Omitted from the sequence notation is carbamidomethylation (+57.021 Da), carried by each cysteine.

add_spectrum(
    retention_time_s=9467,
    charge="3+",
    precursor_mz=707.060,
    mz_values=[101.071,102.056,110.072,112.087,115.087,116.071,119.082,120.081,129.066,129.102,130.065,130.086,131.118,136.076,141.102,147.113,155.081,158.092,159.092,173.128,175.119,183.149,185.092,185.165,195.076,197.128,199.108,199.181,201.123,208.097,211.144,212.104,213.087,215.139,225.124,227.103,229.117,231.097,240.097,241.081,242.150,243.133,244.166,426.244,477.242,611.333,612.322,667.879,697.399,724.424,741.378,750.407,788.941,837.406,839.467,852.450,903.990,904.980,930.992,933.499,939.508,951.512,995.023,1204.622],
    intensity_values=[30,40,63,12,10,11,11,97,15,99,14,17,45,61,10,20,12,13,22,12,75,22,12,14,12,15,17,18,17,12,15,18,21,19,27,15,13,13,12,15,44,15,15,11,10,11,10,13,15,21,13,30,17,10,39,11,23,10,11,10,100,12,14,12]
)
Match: LQAETELINRVNSTYLVR (0.90)
PTMs: none
Share of listed intensity explained: 38%
Cleavages seen: 9 of 17
Protein: Guanine nucleotide exchange factor VAV3 (VAV3, Q9UKW4)
Position in protein: 680-697
Labelled peaks: 101.071 imm Q, 102.056 imm E, 112.087 imm R-NH3, 136.076 imm Y, 158.092 y1-NH3, 175.119 y1, 225.124 b2-NH3, 242.150 b2, 611.333 y10^2, 667.879 y11^2, 724.424 y12^2, 788.941 y13^2, 839.467 y14^2, 852.450 y7, 903.990 y15^2, 930.992 y16-NH3^2, 939.508 y16^2, 995.023 y17-NH3^2

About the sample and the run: The biological material was derived from Homo sapiens. Experimental condition: material: peripheral blood mononuclear cells; treatment: inflammatory stimulation; extract: cytoplasmic protein fraction; method: Q Exactive, shotgun LC-MS/MS. Digestion enzyme: trypsin. The peptide ions were fragmented by HCD.